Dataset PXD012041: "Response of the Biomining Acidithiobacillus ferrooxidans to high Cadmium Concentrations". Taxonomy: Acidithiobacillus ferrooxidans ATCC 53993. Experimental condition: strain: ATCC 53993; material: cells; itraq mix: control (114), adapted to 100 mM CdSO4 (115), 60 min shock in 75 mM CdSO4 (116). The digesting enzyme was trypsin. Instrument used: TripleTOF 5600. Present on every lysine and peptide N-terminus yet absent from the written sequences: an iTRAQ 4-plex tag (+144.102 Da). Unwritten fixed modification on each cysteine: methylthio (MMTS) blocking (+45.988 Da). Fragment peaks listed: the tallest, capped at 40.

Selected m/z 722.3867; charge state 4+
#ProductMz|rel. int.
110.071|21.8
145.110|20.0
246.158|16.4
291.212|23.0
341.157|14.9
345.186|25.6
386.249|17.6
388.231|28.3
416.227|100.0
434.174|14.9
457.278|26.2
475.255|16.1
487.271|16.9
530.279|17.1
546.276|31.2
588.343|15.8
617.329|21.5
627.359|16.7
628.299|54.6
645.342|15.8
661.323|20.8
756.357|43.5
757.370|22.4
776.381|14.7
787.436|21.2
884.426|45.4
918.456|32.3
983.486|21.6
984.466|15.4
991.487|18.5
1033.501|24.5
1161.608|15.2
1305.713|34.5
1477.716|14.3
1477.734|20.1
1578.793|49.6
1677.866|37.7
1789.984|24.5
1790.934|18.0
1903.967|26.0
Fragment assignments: y4 (475.255) | y5 +L (588.343) | y7 +AQ (787.436) | y9 +DM (1033.501) | y10 +K (1305.713) | y12 +GD (1477.734) | y13 +T (1578.793) | y14 +V (1677.866) | y15 +I (1790.934) | b2 +EA (345.186) | b3 +A (416.227) | b5 +PD (628.299) | b6 +Q (756.357) | b7 +Q (884.426) | b8 +V (983.486) | a1 (246.158) | a3 (388.231)
Possible peptides:
#1 EAAPDQQVLIVTGDKDMAQLVNSR | 0.99
Modified residues: only the fixed ones
Chemical formula: C117[13C]6H208N34[15N]2O41S
Explained intensity: 55%
Backbone bonds with an ion: 15 of 23
Protein match: DNA polymerase I (polA, A0A2W1KH16)
Position in protein: 121-144
Neutral mass: 2885.518 Da